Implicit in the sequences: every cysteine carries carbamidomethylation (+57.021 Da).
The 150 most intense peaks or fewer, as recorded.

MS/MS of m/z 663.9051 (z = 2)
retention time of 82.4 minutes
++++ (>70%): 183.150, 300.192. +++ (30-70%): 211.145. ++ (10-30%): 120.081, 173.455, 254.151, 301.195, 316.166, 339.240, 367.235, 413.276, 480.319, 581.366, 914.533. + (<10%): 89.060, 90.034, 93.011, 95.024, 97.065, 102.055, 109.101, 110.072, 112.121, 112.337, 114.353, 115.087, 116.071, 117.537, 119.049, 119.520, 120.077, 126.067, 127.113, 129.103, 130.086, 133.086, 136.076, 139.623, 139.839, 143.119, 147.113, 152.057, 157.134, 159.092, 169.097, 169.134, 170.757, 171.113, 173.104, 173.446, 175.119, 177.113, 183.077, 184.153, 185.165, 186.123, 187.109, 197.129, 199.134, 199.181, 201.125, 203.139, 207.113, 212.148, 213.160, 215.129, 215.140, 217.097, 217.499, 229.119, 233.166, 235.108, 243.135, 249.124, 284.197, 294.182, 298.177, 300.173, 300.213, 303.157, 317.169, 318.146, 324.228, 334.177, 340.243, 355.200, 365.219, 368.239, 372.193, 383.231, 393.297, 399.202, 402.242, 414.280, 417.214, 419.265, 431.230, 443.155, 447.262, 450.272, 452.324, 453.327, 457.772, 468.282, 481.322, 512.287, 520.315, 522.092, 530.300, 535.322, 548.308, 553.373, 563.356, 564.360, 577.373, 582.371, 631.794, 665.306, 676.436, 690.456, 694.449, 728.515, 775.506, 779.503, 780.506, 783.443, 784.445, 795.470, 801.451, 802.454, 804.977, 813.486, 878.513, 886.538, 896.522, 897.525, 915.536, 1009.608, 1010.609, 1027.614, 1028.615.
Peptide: FSVLTPVGLLPIA
Probability correct: 0.75
Alternative assignments: FSVITPVGLLPIA (0.20)
The sequence fits with Ile and with Leu.
Fragment assignments (best match):
300.192  y3
316.166  b3-H2O
367.235  internal PVGL
480.319  internal PVGLL
120.081  F immonium
301.195  y3 13C
914.533  b9
413.276  y4
254.151  internal PVG
203.139  y2
530.300  b5-H2O
235.108  b2
801.451  b8
897.525  b9-H2O 13C
481.322  internal PVGLL 13C
915.536  b9 13C
896.522  b9-H2O
368.239  internal PVGL 13C
779.503  y8
334.177  b3
217.097  b2-H2O
207.113  a2
548.308  b5
1009.608  b10-H2O
780.506  y8 13C
317.169  b3-H2O 13C
783.443  b8-H2O
447.262  b4
419.265  a4
802.454  b8 13C
520.315  a5
355.200  internal TPVG
1010.609  b10-H2O 13C
577.373  internal PVGLLP
414.280  y4 13C
324.228  internal LLP
1028.615  b10 13C
298.177  internal TPV
1027.614  b10
784.445  b8-H2O 13C
886.538  a9
284.197  internal GLL

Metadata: Conditions of this sample: organism: mouse cecal microbiota; treatment: 100% U-13C glucose labelling; medium: deoxygenated M9 medium with 0.3 g/L sodium thioglycolate; setting: anaerobic incubation. Peptides were generated by digestion with trypsin. Spectra from Orbitrap Fusion Lumos, fragmentation method HCD.